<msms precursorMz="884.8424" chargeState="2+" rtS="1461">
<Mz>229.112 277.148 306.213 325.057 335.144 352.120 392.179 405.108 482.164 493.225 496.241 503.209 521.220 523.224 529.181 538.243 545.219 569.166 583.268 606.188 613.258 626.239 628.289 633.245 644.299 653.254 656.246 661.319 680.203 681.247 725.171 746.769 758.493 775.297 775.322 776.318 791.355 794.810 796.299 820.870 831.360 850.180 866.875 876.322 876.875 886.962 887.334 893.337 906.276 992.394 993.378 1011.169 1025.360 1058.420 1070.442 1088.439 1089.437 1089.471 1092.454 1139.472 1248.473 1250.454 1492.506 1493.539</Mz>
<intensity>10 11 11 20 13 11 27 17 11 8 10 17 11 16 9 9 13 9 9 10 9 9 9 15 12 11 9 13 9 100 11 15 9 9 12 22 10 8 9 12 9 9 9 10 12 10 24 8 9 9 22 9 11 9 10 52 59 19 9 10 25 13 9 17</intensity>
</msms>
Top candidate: YIDEC(cam)PSEYYNC(cam)R (confidence 0.99)
Mods: carbamidomethylation on C5 and carbamidomethylation on C12; Monoisotopic mass: 1767.6869 Da; Intensity explained: 46%; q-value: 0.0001; Specificity: one end was not made by the enzyme
Matched peaks: 335.14 (y(2)), 775.32 (y(5)), 1088.44 (y(8)), 1248.47 (y(9)), 1492.51 (y(11)), 746.77 (y(11) 2+), 277.15 (b(2)), 392.18 (b(3)), 521.22 (b(4)), 681.25 (b(5)), 887.33 (y(6)-NH3), 1070.44 (y(8)-H2O), 794.81 (y(12)-NH3 2+), 503.21 (b(4)-H2O), 493.23 (a(4)), 653.25 (a(5)), 876.32 (p-NH3 2+), 405.11 (DEC(cam) internal), 1089.44 (y(8) isotope)

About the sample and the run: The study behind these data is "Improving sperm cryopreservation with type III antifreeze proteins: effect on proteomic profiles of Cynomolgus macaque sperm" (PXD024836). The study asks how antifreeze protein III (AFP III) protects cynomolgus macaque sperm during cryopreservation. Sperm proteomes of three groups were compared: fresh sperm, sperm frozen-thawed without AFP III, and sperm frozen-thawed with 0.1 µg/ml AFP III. Sample details: organism: Macaca fascicularis; material: sperm. Cleavage enzyme: trypsin. These spectra were measured on timsTOF Pro.